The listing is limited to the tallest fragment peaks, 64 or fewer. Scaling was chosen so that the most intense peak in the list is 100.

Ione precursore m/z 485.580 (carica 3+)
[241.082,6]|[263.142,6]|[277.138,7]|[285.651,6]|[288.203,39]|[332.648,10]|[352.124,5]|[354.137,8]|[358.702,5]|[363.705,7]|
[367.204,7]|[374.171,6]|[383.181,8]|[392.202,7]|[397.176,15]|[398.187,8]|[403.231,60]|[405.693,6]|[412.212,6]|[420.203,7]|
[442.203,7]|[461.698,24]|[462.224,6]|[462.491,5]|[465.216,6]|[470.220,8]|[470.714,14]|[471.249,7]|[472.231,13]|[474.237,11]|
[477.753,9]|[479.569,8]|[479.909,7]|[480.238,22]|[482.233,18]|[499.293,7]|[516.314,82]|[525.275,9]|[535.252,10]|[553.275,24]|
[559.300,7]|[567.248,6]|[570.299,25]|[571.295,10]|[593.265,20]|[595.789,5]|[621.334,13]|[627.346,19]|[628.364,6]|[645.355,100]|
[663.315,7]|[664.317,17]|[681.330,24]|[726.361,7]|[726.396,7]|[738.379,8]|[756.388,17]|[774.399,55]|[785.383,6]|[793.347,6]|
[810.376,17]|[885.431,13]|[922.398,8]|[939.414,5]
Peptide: KHTDAQEELDIR [very high]
PTMs: none
Molecular formula: C60H99N19O23
Monoisotopic mass: 1453.7161 Da
Backbone bonds with an ion: 8 of 11
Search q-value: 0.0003
Identified fragments: 645.355 y5, 516.314 y4, 403.231 y3, 774.399 y6, 288.203 y2, 681.330 b6, 461.698 b8-NH3²⁺, 553.275 b5, 627.346 y5-H2O, 482.233 b4, 756.388 y6-H2O, 810.376 b7, 397.176 b7-NH3²⁺, 885.431 y7-NH3, 535.252 b5-H2O, 525.275 a5, 479.569 p-H2O³⁺, 922.398 b8-NH3, 470.220 b8²⁺, 367.204 b3, 277.138 b5²⁺, 663.315 b6-H2O, 499.293 y4-NH3, 479.909 p-NH3³⁺, 465.216 b4-NH3, 793.347 b7-NH3, 405.693 b7²⁺, 939.414 b8

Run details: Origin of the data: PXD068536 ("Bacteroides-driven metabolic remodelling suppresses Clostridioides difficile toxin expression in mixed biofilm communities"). Sample organism: Phocaeicola dorei CL02T00C15. Sample conditions: strain: CL02T00C15; medium: SAB+ broth. Digested with trypsin. Tandem mass spectra were obtained on timsTOF Pro.